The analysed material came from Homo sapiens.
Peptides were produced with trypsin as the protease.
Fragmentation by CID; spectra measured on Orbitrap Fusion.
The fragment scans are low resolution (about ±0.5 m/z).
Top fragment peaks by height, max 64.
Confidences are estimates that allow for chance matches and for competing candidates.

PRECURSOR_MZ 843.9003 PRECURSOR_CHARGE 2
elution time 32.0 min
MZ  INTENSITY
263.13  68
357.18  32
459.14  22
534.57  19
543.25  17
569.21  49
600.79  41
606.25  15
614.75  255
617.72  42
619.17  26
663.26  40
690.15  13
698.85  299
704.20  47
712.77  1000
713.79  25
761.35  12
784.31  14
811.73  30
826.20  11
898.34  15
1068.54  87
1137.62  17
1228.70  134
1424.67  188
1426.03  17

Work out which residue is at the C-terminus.
F, that is, phenylalanine.

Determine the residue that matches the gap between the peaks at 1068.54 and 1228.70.
The match is cysteine (C) with carbamidomethylation: gap 160.16, residue mass 160.03.

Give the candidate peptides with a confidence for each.
(tmt)-HC(cam)QENK(ac)C(cam)PVPF (99%)

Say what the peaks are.
263.13 (y2) | 459.14 (y4) | 619.17 (y5) | 784.31 (b4) | 898.34 (b5) | 1068.54 (b6) | 1228.70 (b7) | 614.75 (b7++) | 663.26 (b8++) | 1424.67 (b9) | 712.77 (b9++)

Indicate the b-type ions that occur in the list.
b4, b5, b6, b7, b8 and b9.

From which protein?
Histone acetyltransferase p300 (EP300, Q09472), residues 1795 to 1805 (not unique: other genes encoding it, 1).

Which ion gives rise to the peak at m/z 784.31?
The signal at m/z 784.31 is annotated b4: the first 4 residues (HCQE), charge 1+.

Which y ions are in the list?
y2, y4 and y5.